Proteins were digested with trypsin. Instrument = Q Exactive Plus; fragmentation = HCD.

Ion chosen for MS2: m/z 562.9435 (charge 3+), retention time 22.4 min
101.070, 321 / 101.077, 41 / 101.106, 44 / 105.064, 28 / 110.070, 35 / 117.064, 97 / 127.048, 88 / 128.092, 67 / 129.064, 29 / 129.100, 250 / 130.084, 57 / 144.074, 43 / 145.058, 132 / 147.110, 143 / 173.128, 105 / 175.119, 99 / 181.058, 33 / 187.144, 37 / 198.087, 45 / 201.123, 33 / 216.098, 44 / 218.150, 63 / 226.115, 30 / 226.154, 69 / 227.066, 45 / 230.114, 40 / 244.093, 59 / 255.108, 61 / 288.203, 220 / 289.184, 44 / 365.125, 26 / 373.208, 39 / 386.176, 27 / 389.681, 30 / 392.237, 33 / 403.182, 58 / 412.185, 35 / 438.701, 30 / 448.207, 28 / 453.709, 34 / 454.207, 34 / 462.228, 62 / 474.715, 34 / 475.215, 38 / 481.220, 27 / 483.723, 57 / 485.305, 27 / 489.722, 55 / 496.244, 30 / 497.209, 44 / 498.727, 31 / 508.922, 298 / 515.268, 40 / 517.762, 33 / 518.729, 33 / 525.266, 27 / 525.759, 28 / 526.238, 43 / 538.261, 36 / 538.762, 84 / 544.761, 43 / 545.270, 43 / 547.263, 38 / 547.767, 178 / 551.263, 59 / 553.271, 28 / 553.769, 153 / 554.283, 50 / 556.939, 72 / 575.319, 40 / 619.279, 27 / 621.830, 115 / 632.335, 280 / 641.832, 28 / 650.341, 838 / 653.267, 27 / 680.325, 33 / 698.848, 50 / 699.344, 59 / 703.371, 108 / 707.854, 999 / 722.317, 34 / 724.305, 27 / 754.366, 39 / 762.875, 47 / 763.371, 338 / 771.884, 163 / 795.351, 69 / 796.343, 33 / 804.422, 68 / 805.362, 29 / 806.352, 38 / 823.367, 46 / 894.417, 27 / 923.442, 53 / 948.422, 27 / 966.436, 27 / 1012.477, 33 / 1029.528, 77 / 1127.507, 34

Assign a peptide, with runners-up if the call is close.
GSQDGGRPQTAGGTELR (near certain)

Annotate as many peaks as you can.
175.119 is y1; 288.203 is y2; 575.319 is y5; 632.335 is y6; 703.371 is y7; 804.422 is y8; 1029.528 is y10; 515.268 is y10++; 621.830 is y12++; 650.341 is y13++; 707.854 is y14++; 771.884 is y15++; 145.058 is b2; 641.832 is y13-NH3++; 698.848 is y14-H2O++; 699.344 is y14-NH3++; 762.875 is y15-H2O++; 763.371 is y15-NH3++; 127.048 is b2-H2O; 255.108 is b3-H2O; 966.436 is b10-H2O; 483.723 is b10-H2O++; 117.064 is a2; 556.939 is precursor-H2O+++; 129.064 is int(AG); 198.087 is int(SQ-H2O); 216.098 is int(SQ); 230.114 is int(QT); 244.093 is int(QD); 386.176 is int(DGGR); 101.070 is imm Q